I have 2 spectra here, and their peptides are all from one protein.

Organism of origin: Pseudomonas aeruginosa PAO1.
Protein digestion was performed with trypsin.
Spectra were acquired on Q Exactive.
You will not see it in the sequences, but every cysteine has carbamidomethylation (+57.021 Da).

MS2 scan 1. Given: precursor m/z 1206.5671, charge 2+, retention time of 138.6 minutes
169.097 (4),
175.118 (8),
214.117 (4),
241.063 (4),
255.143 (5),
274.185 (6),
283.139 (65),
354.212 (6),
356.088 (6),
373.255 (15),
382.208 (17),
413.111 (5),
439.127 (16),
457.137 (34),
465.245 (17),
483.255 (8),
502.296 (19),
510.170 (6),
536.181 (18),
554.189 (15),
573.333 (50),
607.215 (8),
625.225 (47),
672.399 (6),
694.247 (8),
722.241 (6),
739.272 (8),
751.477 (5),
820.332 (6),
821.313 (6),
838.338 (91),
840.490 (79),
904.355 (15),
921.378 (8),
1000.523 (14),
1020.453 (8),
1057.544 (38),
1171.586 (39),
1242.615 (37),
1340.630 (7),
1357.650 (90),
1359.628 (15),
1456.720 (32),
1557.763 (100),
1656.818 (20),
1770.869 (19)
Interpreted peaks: y1 +R (175.118), y2 +V (274.185), y3 +V (373.255), y4 +E (502.296), y5 +A (573.333), y6 +V (672.399), y8 +PA (840.490), y9 +C (1000.523), y10 +G (1057.544), y11 +N (1171.586), y12 +A (1242.615), y13 +D (1357.650), y14 +V (1456.720), y15 +T (1557.763), y16 +V (1656.818), y17 +N (1770.869), y13-NH3 (1340.630), b7-NH3 (739.272), b8-NH3 (838.338), internal PA (169.097), internal NV (214.117), internal PAN (283.139), internal PANV (382.208), internal PANVT (483.255)
Possible peptides:
* CPDTPANVTVDANGCPAVAEVVR [99%]

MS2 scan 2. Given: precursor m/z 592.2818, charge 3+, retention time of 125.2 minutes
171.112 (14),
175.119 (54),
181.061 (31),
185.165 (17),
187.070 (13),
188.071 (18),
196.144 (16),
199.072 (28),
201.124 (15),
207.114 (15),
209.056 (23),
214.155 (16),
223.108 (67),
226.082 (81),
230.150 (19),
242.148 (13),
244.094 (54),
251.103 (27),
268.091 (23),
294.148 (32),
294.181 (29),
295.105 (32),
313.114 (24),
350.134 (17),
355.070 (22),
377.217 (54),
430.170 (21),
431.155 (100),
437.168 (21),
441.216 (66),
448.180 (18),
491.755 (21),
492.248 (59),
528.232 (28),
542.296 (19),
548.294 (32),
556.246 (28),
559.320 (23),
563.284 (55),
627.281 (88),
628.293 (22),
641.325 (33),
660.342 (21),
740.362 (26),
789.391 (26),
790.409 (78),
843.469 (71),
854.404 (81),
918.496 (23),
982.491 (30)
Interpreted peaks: y2 +M(+15.99)K (294.148), y3 +F (441.216), y4 +D (556.246), y5 +A (627.281), y6 +L (740.362), y7 +N (854.404), y8 +K (982.491), y8 2+ (491.755), y9 2+ +I (548.294), y11 2+ +AD (641.325), b2 +EN (244.094), y2-CH4SO (230.150), y3-CH4SO (377.217), y4-CH4SO (492.248), y5-CH4SO (563.284), y7-CH4SO (790.409), y8-CH4SO (918.496), b2-H2O (226.082), b3-H2O (313.114), internal YAD (350.134), internal SYAD (437.168)
Possible peptides:
* ENSYADIKNLADFM(+15.99)K [99%]

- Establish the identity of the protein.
  Outer membrane porin F (oprF, P13794).

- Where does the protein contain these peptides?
  CPDTPANVTVDANGCPAVAEVVR (215-237), ENSYADIKNLADFMK (253-267).

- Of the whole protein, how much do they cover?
  38 of 350 amino acid residues (11%).